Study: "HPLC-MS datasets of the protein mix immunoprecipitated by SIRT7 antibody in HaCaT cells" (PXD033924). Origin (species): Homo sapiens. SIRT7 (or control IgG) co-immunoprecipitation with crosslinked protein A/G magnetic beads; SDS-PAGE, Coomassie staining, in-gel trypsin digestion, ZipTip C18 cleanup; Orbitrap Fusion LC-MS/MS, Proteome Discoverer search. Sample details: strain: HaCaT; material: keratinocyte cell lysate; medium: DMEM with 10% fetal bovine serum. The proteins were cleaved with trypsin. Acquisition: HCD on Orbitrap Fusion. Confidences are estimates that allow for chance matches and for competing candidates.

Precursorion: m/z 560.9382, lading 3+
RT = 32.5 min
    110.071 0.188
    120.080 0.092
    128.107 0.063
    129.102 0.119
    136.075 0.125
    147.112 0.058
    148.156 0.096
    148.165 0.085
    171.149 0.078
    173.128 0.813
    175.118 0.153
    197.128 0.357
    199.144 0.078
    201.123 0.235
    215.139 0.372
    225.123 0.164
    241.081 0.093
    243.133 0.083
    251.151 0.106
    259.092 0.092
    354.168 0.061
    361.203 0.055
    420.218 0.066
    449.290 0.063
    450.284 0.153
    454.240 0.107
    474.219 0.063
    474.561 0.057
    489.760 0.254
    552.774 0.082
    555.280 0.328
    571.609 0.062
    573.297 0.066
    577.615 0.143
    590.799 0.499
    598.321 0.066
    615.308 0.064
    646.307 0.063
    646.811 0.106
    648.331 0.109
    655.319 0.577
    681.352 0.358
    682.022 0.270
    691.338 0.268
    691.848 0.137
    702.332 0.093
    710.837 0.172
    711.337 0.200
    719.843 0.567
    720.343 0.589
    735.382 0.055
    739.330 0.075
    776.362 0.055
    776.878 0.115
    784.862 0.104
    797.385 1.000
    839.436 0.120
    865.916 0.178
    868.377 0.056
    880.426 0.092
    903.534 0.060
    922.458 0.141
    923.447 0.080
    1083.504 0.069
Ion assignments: y1+ (175.118), y3+ (450.284), y7++ (454.240), y8++ (489.760), y9++ (555.280), y10++ (590.799), y11++ (655.319), y12++ (719.843), b2+ (243.133), y11-H2O++ (646.307), y11-NH3++ (646.811), y12-H2O++ (710.837), b2-H2O+ (225.123), b3-H2O+ (354.168), a2+ (215.139), immonium F (120.080), y12-H2O++ 13C (711.337), y12++ 13C (720.343)
Peptide call: ELEEAMAGERDKFR
ID confidence: 99%
Share of listed intensity explained: 40%
Neutral mass: 1679.793 Da
Order not shown by the fragments: E1-L2, G8-D11, K12-F13